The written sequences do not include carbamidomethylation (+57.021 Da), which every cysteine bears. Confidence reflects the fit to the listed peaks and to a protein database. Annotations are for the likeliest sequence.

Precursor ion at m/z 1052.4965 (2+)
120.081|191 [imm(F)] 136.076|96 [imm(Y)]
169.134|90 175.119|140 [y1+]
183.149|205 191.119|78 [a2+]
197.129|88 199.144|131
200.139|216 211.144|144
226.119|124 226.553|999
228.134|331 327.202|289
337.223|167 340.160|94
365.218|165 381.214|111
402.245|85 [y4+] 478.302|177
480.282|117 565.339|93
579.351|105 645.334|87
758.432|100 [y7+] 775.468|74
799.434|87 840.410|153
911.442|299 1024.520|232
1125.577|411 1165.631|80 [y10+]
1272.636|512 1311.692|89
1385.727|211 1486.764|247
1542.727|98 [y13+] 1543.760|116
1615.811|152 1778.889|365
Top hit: AFDEVDFDMYILGWGIGR
Match probability: 90%
Calculated monoisotopic mass: 2102.9772 Da
Precursor mass error: +0.6 ppm
Share of listed intensity explained: 12%
Cleavages seen: 5 of 17
Protein match: ABC transporter substrate-binding protein (CBS1_04840, A0ABX5QRL8)
Location: 484-501

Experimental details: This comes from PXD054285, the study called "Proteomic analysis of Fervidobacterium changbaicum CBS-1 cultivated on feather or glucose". In terms of species, the sample is from Fervidobacterium changbaicum. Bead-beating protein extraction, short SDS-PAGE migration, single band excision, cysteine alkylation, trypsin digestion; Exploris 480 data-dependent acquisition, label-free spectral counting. Sample details: strain: CBS-1; genome: CP026721. Cleavage enzyme: trypsin. The instrument in this experiment was Orbitrap Exploris 480.